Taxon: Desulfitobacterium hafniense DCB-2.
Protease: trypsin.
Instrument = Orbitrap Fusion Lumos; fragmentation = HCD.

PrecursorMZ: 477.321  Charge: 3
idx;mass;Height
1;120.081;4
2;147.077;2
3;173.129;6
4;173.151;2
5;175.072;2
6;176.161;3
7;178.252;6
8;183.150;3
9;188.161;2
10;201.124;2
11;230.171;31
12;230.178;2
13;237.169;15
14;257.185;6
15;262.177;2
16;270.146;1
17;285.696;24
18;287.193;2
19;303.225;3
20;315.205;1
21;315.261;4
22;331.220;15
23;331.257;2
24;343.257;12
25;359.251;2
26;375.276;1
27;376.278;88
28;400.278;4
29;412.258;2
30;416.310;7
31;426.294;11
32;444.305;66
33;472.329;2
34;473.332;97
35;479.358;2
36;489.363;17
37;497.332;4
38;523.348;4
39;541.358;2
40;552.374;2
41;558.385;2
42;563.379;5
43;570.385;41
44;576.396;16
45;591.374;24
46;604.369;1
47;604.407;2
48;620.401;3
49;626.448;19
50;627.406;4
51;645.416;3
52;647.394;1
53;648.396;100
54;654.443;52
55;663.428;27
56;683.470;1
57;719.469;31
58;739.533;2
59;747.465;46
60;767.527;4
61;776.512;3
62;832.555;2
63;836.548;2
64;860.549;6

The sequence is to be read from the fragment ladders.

For the precursor at m/z 477.321 in charge state 3+, the neutral mass is 1428.941 Da.

In the y series, reading runs from the C-terminus and begins at water plus a proton (19.018):
y1 376.278: +357.260 = K(+229.16)
y2 489.363: +113.085 = L/I
y3 576.396: +87.033 = S
y4 663.428: +87.032 = S
y5 776.512: +113.084 = L/I
Mass difference, last y ion to MH+: 653.44 = a gap of unknown composition

b series from the N-terminal end, starting value H+ (1.007):
b1 343.257: +342.250 = L/I with the terminal +229.16
b2 444.305: +101.048 = T
b3 541.358: +97.053 = P
b4 654.443: +113.085 = L/I
b5 767.527: +113.084 = L/I

Sequence matched: (+229.16)-LTPLISSLK(+229.16) (theoretical mass 1428.932 Da). The steps do not tell L from I, so the letters chosen there are not shown by the ladders.

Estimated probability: 99%
Interpreted peaks:
y1 +K(+229.16) 376.278
y2 +L 489.363
y3 +S 576.396
y4 +S 663.428
y5 +I 776.512
b1 +(+229.16)-L 343.257
b2 +T 444.305
b3 +P 541.358
b4 +L 654.443
b5 +I 767.527
y1-NH3 359.251
y3-H2O 558.385
y4-H2O 645.416
b2-H2O 426.294
b3-H2O 523.348
b6-H2O 836.548
a1 315.261
a2 416.310
a4 626.448
a5 739.533
cleaved tag 230.171